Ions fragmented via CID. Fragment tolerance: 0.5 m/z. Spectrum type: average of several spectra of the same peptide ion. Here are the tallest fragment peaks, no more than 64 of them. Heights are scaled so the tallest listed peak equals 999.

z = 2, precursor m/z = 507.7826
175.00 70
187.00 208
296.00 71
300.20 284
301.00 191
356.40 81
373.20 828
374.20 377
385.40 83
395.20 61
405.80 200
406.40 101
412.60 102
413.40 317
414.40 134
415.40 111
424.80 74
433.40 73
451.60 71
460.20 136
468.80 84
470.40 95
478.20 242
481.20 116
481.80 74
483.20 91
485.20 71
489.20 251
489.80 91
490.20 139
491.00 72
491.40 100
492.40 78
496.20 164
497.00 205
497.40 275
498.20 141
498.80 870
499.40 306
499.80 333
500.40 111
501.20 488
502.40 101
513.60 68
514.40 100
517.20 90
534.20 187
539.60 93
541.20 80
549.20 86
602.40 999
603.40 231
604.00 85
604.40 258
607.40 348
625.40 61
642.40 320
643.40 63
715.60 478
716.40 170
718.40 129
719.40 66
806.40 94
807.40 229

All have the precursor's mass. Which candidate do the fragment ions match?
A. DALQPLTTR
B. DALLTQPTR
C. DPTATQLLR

Answer: B
The matched b and y ions number 6 for A, 11 for B and 2 for C.

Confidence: firm
Fragment ions:
- y5, 602.40
- parent-H2O²⁺, 498.80
- y3, 373.20
- y4, 501.20
- y6, 715.60
- b6, 642.40
- b4, 413.40
- b3, 300.20
- y5 isotope, 603.40
- b2, 187.00
- y6 isotope, 716.40
- y4 isotope, 502.40
- b5, 514.40
- y1, 175.00
- b6 isotope, 643.40
- b6-NH3, 625.40
- b4-H2O, 395.20